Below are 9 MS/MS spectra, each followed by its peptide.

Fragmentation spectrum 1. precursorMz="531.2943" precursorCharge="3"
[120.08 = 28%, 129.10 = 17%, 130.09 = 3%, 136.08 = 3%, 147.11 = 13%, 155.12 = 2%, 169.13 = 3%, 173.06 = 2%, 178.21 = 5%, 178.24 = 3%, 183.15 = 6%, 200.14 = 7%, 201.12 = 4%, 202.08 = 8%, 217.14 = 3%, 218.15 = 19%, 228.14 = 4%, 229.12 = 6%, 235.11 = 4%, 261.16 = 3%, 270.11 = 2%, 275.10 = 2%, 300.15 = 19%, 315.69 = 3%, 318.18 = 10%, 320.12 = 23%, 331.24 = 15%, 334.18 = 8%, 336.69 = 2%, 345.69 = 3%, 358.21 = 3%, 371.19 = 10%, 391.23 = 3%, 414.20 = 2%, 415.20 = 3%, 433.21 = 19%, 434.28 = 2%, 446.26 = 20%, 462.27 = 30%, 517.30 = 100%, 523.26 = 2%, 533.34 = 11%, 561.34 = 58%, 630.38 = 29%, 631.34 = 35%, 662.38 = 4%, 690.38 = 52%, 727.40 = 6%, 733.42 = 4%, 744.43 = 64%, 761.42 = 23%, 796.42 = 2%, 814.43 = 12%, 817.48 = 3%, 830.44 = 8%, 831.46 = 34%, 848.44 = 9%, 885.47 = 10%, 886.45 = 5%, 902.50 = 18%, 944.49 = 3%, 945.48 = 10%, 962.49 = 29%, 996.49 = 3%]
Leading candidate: KVYAVEASNIADIAK (99%)
Peak assignments:
129.10 y1-18
130.09 y1-17
136.08 immonium Y
147.11 y1
200.14 y2-18
201.12 y2-17
202.08 int(SN)
218.15 y2
228.14 int(NI)
229.12 int(VE)
235.11 int(YA)
300.15 int(AVE)
315.69 y6(2+)
331.24 y3
334.18 int(VYA)
336.69 b6-18(2+)
345.69 b6(2+)
371.19 int(AVEA)
391.23 b3
414.20 int(NIAD)
434.28 a4
446.26 y4
462.27 b4
517.30 y5
533.34 a5
561.34 b5
630.38 y6
662.38 a6
690.38 b6
727.40 y7-17
744.43 y7
761.42 b7
814.43 y8-17
830.44 b8-18
831.46 y8
885.47 y9-17
902.50 y9
944.49 b9-18
945.48 b9-17
962.49 b9

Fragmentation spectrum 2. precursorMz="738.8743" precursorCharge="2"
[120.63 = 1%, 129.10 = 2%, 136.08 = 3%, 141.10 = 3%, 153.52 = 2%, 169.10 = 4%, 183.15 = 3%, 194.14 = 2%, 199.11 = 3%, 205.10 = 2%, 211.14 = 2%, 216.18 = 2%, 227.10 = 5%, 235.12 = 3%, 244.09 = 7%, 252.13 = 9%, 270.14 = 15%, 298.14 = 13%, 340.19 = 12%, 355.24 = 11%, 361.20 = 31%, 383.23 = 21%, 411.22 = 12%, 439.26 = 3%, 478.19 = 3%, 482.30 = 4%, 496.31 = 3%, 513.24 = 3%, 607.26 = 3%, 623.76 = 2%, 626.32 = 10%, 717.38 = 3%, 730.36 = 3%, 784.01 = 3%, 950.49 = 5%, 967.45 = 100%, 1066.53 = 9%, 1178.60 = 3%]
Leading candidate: APELVPHAWDWR (90%)
Peak assignments:
141.10 a2
169.10 b2
199.11 int(PE-28)
227.10 int(PE)
235.12 int(PH)
270.14 a3
298.14 b3
340.19 int(PEL)
361.20 y2
383.23 a4
411.22 b4
439.26 int(PELV)
607.26 int(PHAWD)
730.36 precursor-17(2+)
967.45 y7
1066.53 y8

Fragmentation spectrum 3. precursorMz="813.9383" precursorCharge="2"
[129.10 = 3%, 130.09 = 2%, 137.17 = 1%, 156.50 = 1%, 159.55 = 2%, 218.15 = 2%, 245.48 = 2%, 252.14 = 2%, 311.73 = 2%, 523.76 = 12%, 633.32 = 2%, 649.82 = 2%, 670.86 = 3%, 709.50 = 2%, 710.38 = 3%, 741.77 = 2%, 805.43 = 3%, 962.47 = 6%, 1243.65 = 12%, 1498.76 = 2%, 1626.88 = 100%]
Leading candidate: KTGPPAIEVTSAEQAK (90%)
Peak assignments:
129.10 y1-18
130.09 y1-17
218.15 y2
633.32 y6
670.86 y13(2+)
805.43 precursor-17(2+)
962.47 y9
1243.65 y12
1498.76 y15

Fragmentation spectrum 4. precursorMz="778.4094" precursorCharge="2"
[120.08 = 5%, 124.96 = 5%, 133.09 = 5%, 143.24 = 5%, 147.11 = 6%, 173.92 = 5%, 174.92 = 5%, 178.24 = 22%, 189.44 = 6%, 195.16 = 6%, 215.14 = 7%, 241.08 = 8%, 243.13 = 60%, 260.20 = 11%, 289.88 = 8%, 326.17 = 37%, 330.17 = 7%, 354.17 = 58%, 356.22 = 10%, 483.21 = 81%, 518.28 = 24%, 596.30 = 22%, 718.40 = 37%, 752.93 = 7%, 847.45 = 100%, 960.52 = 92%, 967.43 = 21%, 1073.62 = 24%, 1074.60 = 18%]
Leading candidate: [-17.0265]-QEIELLESLEELK (99%)
Peak assignments:
147.11 y1
215.14 int(EI-28)
241.08 b2
243.13 int(EI)
260.20 y2
326.17 a3
354.17 b3
356.22 int(IEL)
483.21 b4
518.28 y4
596.30 b5
718.40 y6
847.45 y7
960.52 y8
1073.62 y9

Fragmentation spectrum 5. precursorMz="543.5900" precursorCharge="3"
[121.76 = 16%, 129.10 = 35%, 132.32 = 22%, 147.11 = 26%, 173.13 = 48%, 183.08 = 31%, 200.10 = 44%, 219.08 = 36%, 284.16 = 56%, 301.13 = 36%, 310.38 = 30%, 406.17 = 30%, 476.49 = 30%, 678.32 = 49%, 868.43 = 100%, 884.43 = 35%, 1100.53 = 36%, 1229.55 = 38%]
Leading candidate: AQTVEESPTWTHDK (90%)
Peak assignments:
129.10 y1-18
147.11 y1
183.08 b2-17
200.10 b2
884.43 y7
1229.55 y10

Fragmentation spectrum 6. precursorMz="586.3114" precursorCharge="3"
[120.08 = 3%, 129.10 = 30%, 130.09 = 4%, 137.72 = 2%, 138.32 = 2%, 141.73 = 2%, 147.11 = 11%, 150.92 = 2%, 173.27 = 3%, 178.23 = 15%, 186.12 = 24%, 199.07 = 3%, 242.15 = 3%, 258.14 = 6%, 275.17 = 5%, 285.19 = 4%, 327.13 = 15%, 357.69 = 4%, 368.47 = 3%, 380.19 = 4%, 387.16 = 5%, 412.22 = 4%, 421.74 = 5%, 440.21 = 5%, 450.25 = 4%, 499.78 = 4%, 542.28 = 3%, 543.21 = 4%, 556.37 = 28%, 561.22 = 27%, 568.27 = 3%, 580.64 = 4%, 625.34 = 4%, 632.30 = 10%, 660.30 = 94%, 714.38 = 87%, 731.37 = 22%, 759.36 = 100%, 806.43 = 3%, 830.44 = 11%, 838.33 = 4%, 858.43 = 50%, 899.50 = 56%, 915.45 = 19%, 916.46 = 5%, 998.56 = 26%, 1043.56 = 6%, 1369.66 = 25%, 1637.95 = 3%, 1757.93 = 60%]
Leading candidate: RDDSSVVVGKPNDIQK (99%)
Peak assignments:
129.10 y1-18
130.09 y1-17
147.11 y1
186.12 int(GK)
242.15 int(IQ)
258.14 y2-17
275.17 y2
285.19 int(VGK)
327.13 int(PND)
357.69 y6(2+)
380.19 b7(2+)
387.16 b3
421.74 y7(2+)
440.21 int(PNDI)
450.25 y8(2+)
499.78 y9(2+)
543.21 b5-18
561.22 b5
568.27 int(PNDIQ)
580.64 precursor-17(3+)
632.30 a6
660.30 b6
714.38 y6
731.37 a7
759.36 b7
830.44 a8
858.43 b8
899.50 y8
915.45 b9
998.56 y9
1043.56 b10
1369.66 b13

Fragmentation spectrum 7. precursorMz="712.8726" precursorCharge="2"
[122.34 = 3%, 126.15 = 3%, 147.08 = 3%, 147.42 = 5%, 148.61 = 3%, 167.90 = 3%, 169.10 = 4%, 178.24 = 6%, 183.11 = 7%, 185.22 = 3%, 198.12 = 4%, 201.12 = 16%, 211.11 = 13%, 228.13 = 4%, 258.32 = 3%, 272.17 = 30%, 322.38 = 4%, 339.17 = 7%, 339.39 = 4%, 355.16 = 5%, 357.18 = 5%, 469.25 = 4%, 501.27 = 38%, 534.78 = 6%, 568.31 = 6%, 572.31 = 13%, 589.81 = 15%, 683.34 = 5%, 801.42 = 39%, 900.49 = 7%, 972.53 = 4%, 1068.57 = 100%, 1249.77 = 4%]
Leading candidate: EVQPAVTQAPQEK (90%)
Peak assignments:
169.10 int(PA)
201.12 a2
211.11 b2-18
228.13 int(VQ)
339.17 b3-18
355.16 int(PQE)
357.18 b3
501.27 y4
534.78 y10(2+)
568.31 int(PAVTQA)
572.31 y5
589.81 y11-18(2+)
683.34 y6-17
801.42 y7
900.49 y8
1068.57 y10

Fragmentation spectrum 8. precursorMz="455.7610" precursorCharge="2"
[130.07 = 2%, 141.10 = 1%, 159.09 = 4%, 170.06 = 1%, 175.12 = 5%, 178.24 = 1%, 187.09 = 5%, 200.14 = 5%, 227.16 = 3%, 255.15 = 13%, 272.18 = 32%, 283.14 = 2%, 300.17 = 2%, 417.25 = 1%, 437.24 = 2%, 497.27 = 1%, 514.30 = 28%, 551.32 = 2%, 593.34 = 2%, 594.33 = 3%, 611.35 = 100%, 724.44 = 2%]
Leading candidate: WIPPLER (99%)
Peak assignments:
159.09 immonium W
175.12 y1
272.18 a2
300.17 b2
417.25 y3
437.24 int(PPLE)
497.27 y4-17
514.30 y4
593.34 y5-18
594.33 y5-17
611.35 y5
724.44 y6

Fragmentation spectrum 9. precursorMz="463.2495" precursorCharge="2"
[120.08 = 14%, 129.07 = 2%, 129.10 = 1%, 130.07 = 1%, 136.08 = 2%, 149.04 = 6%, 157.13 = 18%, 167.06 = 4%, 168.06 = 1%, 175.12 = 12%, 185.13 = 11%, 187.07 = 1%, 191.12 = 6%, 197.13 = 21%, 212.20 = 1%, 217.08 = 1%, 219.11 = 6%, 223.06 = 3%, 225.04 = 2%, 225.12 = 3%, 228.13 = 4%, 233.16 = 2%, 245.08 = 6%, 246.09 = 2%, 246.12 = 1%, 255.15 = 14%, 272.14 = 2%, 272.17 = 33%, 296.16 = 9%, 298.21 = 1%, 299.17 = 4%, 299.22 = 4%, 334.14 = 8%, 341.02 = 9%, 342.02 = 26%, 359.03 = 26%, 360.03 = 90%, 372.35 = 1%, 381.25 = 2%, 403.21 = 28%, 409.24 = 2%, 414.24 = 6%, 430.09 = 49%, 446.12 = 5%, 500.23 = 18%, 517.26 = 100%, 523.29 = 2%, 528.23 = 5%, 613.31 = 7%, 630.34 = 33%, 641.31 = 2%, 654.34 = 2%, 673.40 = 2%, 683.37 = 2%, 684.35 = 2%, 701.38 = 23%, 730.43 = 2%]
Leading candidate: [-17.0265]-QIALNMPR (99%)
Peak assignments:
157.13 int(IA-28)
175.12 y1
185.13 int(IA)
197.13 a2
225.12 b2
228.13 int(LN)
246.09 int(NM)
255.15 y2-17
272.17 y2
296.16 b3
298.21 int(IAL)
299.17 int(ALN)
381.25 a4
403.21 y3
409.24 b4
500.23 y4-17
517.26 y4
523.29 b5
613.31 y5-17
630.34 y5
684.35 y6-17
701.38 y6

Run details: Species in the dataset: Spodoptera frugiperda and Trichoplusia ni. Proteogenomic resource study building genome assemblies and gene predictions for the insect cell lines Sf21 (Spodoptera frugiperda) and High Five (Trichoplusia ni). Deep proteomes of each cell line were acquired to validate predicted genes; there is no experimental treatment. The peptides come from proteins digested with trypsin. The peak lists were processed by MaxQuant, which moves fragments of known charge to their 1+ m/z.